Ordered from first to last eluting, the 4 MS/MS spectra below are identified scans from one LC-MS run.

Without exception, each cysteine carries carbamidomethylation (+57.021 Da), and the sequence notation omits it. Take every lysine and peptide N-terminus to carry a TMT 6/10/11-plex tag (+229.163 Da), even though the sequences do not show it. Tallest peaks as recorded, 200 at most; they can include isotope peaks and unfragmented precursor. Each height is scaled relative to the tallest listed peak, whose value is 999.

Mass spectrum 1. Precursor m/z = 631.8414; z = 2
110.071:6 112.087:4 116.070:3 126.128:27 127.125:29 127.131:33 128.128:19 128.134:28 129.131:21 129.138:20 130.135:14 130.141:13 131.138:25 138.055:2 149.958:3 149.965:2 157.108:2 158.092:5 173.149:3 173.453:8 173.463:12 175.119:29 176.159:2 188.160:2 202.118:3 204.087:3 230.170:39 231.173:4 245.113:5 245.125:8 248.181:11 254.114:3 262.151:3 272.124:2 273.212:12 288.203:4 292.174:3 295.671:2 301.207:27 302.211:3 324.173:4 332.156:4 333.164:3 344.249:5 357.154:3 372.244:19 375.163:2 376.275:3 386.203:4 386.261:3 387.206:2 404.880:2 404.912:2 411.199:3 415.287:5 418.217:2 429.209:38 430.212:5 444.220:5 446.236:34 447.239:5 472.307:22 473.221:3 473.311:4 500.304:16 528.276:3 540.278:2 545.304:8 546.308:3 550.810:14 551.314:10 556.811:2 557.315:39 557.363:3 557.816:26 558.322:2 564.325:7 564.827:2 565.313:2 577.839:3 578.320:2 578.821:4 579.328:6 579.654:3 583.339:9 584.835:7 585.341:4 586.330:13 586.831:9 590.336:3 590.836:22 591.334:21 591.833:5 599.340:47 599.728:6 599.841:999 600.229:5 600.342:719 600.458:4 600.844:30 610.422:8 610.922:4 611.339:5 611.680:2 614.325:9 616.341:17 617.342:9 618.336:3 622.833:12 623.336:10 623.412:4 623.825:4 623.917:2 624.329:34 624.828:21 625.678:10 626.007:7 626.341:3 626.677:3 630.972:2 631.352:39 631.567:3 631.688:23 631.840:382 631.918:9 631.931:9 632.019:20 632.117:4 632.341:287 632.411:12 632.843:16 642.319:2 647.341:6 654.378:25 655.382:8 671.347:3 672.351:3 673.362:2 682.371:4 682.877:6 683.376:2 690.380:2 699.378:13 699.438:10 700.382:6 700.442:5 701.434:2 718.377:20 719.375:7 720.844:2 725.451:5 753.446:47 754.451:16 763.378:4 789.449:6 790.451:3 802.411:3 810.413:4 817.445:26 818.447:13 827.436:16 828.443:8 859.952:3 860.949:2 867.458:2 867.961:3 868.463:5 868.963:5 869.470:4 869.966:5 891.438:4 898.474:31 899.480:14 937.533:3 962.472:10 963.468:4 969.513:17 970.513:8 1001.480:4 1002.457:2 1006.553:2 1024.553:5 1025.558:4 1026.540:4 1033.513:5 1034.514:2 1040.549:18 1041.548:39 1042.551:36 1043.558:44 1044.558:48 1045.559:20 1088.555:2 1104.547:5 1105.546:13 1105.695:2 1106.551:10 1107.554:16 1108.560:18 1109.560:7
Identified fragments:
112.09 → R-NH3 immonium
126.13 → reporter
127.13 → reporter
127.13 → reporter
128.13 → reporter
128.13 → reporter
129.13 → reporter
129.14 → reporter
130.14 → reporter
130.14 → reporter
131.14 → reporter
157.11 → y1-H2O
158.09 → y1-NH3
175.12 → y1
230.17 → whole tag
231.17 → whole tag isotope
245.13 → y2-NH3
262.15 → y2
273.21 → a1
301.21 → b1
302.21 → b1 isotope
332.16 → y3-NH3
344.25 → a2
372.24 → b2
429.21 → y4-NH3
430.21 → y4-NH3 isotope
446.24 → y4
447.24 → y4 isotope
472.31 → a3
473.22 → y9-NH3 2+
473.31 → a3 isotope
500.30 → b3
528.28 → y5-NH3
545.30 → y5
546.31 → y5 isotope
583.34 → b4-CH4SO
599.84 → precursor-CH4SO 2+
600.34 → precursor-CH4SO 2+ isotope
600.84 → precursor-CH4SO 2+ 2nd isotope
616.34 → y6
617.34 → y6 isotope
622.83 → precursor-H2O 2+
623.34 → precursor-H2O 2+ isotope
631.84 → precursor 2+
647.34 → b4
654.38 → b5-CH4SO
655.38 → b5-CH4SO isotope
690.38 → a5
699.38 → y7-CH4SO
700.38 → y7-CH4SO isotope
718.38 → b5
719.38 → b5 isotope
753.45 → b6-CH4SO
754.45 → b6-CH4SO isotope
763.38 → y7
789.45 → a6
790.45 → a6 isotope
817.45 → b6
818.45 → b6 isotope
827.44 → y8-CH4SO
828.44 → y8-CH4SO isotope
891.44 → y8
898.47 → y9-CH4SO
899.48 → y9-CH4SO isotope
937.53 → b8-CH4SO
962.47 → y9
963.47 → y9 isotope
1088.56 → b9
Possible identities:
- AAQM(ox)AVPSSR - 0.90
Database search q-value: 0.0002 | Residues the ladder does not order: P7-S8

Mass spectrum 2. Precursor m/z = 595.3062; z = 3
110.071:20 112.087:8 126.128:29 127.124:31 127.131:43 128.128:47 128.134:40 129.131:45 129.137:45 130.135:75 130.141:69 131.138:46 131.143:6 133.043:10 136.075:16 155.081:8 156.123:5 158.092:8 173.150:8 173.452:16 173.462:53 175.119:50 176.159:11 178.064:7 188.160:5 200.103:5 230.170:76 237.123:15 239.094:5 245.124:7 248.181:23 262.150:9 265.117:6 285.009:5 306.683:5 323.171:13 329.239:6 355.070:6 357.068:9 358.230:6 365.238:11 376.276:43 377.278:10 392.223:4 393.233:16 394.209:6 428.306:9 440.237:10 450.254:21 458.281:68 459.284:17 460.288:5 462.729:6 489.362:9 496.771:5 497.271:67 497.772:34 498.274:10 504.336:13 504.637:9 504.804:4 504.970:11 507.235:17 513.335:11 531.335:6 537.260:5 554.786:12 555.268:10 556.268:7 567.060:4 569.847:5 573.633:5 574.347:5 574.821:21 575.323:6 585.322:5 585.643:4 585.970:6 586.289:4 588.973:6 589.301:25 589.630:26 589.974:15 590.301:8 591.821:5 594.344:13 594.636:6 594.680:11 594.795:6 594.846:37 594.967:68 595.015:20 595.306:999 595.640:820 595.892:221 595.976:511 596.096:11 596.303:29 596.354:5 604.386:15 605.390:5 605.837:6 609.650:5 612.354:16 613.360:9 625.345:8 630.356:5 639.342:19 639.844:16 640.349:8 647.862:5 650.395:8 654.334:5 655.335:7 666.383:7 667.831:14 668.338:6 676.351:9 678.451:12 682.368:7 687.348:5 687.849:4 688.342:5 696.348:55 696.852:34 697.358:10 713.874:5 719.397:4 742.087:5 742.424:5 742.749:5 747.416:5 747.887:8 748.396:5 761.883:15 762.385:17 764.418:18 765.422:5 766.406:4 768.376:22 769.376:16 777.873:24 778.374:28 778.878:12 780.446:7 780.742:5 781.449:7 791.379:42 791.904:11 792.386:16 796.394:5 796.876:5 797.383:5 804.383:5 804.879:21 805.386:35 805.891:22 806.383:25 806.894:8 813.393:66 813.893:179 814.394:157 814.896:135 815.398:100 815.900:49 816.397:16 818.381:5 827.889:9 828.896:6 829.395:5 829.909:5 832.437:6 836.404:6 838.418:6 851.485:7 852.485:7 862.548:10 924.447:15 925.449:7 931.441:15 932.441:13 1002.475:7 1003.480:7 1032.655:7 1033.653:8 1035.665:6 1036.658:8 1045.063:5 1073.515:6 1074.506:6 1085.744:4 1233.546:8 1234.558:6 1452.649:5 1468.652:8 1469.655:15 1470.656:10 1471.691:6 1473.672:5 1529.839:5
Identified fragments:
112.09 → R-NH3 immonium
126.13 → reporter
127.12 → reporter
127.13 → reporter
128.13 → reporter
128.13 → reporter
129.13 → reporter
129.14 → reporter
130.14 → reporter
130.14 → reporter
131.14 → reporter
131.14 → reporter
136.08 → Y immonium
158.09 → y1-NH3
175.12 → y1
230.17 → whole tag
245.12 → y2-NH3
262.15 → y2
365.24 → a1
393.23 → b1
450.25 → b2
497.27 → y6 2+
497.77 → y6 2+ isotope
498.27 → y6 2+ 2nd isotope
507.24 → y4
554.79 → y7 2+
574.82 → b6 2+
575.32 → b6 2+ isotope
589.30 → precursor-H2O 3+
595.31 → precursor 3+
595.64 → precursor 3+ isotope
595.98 → precursor 3+ 2nd isotope
639.34 → b7 2+
639.84 → b7 2+ isotope
640.35 → b7 2+ 2nd isotope
667.83 → y9 2+
668.34 → y9 2+ isotope
676.35 → b4
696.35 → y10 2+
696.85 → y10 2+ isotope
697.36 → y10 2+ 2nd isotope
761.88 → b9 2+
762.39 → b9 2+ isotope
791.38 → b5
792.39 → b5 isotope
796.39 → b10-H2O 2+
Possible identities:
- YGPEDKENMSR - 0.99
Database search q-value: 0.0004 | Residues the ladder does not order: P3-E4, N8-M9

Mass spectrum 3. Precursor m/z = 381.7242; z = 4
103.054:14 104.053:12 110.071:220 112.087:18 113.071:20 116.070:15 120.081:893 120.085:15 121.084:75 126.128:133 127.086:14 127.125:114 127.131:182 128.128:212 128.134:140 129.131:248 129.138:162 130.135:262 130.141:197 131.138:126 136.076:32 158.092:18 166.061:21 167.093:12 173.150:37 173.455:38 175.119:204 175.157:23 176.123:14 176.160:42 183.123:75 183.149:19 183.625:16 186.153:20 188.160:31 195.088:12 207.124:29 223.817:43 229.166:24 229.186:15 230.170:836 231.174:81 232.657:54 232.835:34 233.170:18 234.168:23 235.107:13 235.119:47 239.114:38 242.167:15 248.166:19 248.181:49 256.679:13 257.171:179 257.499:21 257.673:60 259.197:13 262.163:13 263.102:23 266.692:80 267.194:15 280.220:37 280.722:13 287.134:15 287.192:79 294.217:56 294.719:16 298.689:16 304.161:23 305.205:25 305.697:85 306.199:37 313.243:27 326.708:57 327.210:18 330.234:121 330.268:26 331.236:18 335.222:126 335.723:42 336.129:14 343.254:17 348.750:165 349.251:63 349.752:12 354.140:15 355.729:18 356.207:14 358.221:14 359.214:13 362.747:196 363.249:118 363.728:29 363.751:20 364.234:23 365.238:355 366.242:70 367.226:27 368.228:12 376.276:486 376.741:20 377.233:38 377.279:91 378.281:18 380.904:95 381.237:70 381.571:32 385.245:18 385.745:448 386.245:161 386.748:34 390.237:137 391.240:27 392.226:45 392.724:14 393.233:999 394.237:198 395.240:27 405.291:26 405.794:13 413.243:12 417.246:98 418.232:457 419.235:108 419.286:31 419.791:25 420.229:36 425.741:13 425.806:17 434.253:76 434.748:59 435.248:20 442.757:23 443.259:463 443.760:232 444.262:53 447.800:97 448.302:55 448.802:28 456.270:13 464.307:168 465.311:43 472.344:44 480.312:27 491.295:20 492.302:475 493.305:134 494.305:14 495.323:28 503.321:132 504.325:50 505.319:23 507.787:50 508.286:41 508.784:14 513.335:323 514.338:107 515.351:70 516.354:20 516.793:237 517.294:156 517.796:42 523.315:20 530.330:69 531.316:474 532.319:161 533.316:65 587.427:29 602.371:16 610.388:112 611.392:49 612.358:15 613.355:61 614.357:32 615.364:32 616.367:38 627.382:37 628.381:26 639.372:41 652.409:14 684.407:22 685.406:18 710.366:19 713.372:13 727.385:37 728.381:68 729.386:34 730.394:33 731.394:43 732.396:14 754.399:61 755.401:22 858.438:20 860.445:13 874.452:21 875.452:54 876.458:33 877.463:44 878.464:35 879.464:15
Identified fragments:
110.07 → H immonium
112.09 → R-NH3 immonium
120.08 → F immonium
121.08 → F immonium isotope
126.13 → reporter
127.13 → reporter
127.13 → reporter
128.13 → reporter
128.13 → reporter
129.13 → reporter
129.14 → reporter
130.14 → reporter
130.14 → reporter
131.14 → reporter
136.08 → Y immonium
158.09 → y1-NH3
175.12 → y1
176.12 → y1 isotope
223.82 → y3 3+
230.17 → whole tag
231.17 → whole tag isotope
235.11 → int FD-CO
239.11 → int TH
257.50 → y4 3+
263.10 → int FD
266.69 → y2 2+
267.19 → y2 2+ isotope
326.71 → y3-NH3 2+
327.21 → y3-NH3 2+ isotope
335.22 → y3 2+
335.72 → y3 2+ isotope
336.13 → int DTH-H2O
354.14 → int DTH
365.24 → a1
366.24 → a1 isotope
376.74 → y4-H2O 2+
377.23 → y4-NH3 2+
385.75 → y4 2+
386.25 → y4 2+ isotope
386.75 → y4 2+ 2nd isotope
393.23 → b1
394.24 → b1 isotope
395.24 → b1 2nd isotope
434.25 → y5-H2O 2+
434.75 → y5-NH3 2+
435.25 → y5-NH3 2+ isotope
443.26 → y5 2+
443.76 → y5 2+ isotope
444.26 → y5 2+ 2nd isotope
464.31 → a2
465.31 → a2 isotope
492.30 → b2
493.31 → b2 isotope
494.31 → b2 2nd isotope
495.32 → int HK
507.79 → y6-H2O 2+
508.29 → y6-H2O 2+ isotope
508.78 → y6-H2O 2+ 2nd isotope
515.35 → y2-NH3
516.35 → y2-NH3 isotope
516.79 → y6 2+
517.29 → y6 2+ isotope
517.80 → y6 2+ 2nd isotope
639.37 → b3
652.41 → y3-NH3
754.40 → b4
755.40 → b4 isotope
Possible identities:
- YVFDTHKR - 0.99
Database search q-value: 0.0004 | Residues the ladder does not order: none

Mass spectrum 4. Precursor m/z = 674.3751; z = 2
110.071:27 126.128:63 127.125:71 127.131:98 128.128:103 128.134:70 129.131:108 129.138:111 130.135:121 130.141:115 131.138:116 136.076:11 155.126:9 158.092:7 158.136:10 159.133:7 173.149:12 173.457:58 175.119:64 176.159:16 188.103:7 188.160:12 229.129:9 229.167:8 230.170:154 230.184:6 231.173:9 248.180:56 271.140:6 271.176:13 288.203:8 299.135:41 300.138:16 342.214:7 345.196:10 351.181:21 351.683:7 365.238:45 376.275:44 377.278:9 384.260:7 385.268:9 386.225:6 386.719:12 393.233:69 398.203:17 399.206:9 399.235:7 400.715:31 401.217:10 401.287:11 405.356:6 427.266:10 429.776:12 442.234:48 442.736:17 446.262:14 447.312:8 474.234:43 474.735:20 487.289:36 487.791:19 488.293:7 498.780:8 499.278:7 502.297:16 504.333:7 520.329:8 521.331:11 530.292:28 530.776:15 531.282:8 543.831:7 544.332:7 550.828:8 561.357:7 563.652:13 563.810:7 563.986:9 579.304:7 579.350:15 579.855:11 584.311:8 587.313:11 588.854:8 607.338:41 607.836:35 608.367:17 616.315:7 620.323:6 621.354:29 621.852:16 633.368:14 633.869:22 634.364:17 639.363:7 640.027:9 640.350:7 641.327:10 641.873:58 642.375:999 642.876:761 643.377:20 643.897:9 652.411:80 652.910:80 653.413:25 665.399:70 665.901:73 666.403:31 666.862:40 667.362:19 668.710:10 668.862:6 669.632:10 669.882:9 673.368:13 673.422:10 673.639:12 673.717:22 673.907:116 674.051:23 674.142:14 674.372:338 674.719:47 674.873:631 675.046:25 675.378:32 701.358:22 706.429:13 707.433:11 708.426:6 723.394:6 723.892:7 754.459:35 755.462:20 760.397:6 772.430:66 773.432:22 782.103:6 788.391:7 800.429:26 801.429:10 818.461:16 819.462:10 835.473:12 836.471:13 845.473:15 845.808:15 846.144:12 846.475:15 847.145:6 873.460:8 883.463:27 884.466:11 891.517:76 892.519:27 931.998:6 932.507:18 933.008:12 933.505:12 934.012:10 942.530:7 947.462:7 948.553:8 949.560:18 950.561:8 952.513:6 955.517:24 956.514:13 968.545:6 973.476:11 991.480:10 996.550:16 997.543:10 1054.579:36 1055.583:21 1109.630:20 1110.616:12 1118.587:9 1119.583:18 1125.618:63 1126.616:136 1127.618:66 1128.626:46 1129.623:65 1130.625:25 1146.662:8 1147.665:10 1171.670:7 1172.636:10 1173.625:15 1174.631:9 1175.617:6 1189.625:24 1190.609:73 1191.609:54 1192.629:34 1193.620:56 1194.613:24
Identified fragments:
110.07 → H immonium
126.13 → reporter
127.13 → reporter
127.13 → reporter
128.13 → reporter
128.13 → reporter
129.13 → reporter
129.14 → reporter
130.14 → reporter
130.14 → reporter
131.14 → reporter
136.08 → Y immonium
158.09 → y1-NH3
175.12 → y1
230.17 → whole tag
231.17 → whole tag isotope
271.18 → y2-NH3
288.20 → y2
351.18 → b4 2+
351.68 → b4 2+ isotope
365.24 → a1
384.26 → y3-NH3
393.23 → b1
400.72 → b5 2+
401.22 → b5 2+ isotope
401.29 → y3
474.23 → b6 2+
474.74 → b6 2+ isotope
502.30 → a2
530.29 → b2
530.78 → b7 2+
531.28 → b7 2+ isotope
587.31 → b3
642.38 → precursor-CH4SO 2+
642.88 → precursor-CH4SO 2+ isotope
643.38 → precursor-CH4SO 2+ 2nd isotope
674.37 → precursor 2+
701.36 → b4
754.46 → y7-CH4SO
755.46 → y7-CH4SO isotope
772.43 → a5
773.43 → a5 isotope
800.43 → b5
801.43 → b5 isotope
818.46 → y7
819.46 → y7 isotope
883.46 → b6-CH4SO
884.47 → b6-CH4SO isotope
891.52 → y8-CH4SO
892.52 → y8-CH4SO isotope
947.46 → b6
955.52 → y8
956.51 → y8 isotope
996.55 → b7-CH4SO
1109.63 → b8-CH4SO
1173.63 → b8
1174.63 → b8 isotope
Possible identities:
- YHGNVM(ox)LLR - 0.90
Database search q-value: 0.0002 | Residues the ladder does not order: none

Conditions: Organism(s): Homo sapiens. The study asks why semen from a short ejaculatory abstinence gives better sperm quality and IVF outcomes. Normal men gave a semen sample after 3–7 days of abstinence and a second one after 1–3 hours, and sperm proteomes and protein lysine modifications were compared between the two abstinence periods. Recorded for this sample: material: sperm from semen; clinical group: normal. Proteolysis was carried out with trypsin. Spectra from Orbitrap Fusion, fragmentation method HCD.